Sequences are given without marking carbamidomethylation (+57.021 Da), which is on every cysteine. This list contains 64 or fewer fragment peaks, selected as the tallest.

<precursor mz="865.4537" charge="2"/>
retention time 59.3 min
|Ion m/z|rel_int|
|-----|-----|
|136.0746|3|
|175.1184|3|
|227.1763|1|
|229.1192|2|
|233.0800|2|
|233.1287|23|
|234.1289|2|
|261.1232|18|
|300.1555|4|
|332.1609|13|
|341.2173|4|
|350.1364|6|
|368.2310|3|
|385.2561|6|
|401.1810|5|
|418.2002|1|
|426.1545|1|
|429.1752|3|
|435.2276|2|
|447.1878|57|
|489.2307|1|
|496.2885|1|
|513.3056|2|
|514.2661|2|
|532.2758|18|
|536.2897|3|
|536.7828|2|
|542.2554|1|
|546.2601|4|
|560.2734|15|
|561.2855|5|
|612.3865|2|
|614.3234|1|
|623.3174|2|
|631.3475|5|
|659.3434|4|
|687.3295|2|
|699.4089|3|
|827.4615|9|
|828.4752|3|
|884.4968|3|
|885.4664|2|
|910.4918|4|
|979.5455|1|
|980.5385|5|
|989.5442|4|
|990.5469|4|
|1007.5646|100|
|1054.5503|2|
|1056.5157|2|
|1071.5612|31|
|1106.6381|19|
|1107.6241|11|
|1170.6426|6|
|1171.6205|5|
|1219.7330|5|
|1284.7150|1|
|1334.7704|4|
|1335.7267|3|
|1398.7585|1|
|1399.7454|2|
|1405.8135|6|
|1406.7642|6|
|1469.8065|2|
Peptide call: PYADIVPM[+15.9949]GASVQPLR 0.99
Modifications: oxidation on M8; Molecular formula: C77H124N20O23S; Matched intensity: 77%; Backbone bonds with an ion: 11 of 15; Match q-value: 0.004; Precursor neutral mass: 1728.893 Da
Peak annotations:
mz,ion
1007.5646,y10-CH4SO
447.1878,b4
1071.5612,y10
233.1287,a2
1106.6381,y11-CH4SO
261.1232,b2
532.2758,a5
560.2734,b5
332.1609,b3
827.4615,y8
1170.6426,y11
385.2561,y3
350.1364,int(YAD)
631.3475,a6
300.1555,int(ADI)
659.3434,b6
368.2310,y3-NH3
429.1752,b4-H2O
175.1184,y1
136.0746,imm(Y)
536.2897,y10²⁺
699.4089,y6
1469.8065,y14
513.3056,y4
1054.5503,y10-NH3
612.3865,y5
229.1192,int(DI)
542.2554,b5-H2O
1398.7585,y13
496.2885,y4-NH3

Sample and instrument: Sample details: organism: Paraescarpia echinospica with endosymbiont; material: trophosome; setting: deep-sea cold seep. Digestion enzyme: trypsin. Instrument of acquisition: LTQ Orbitrap.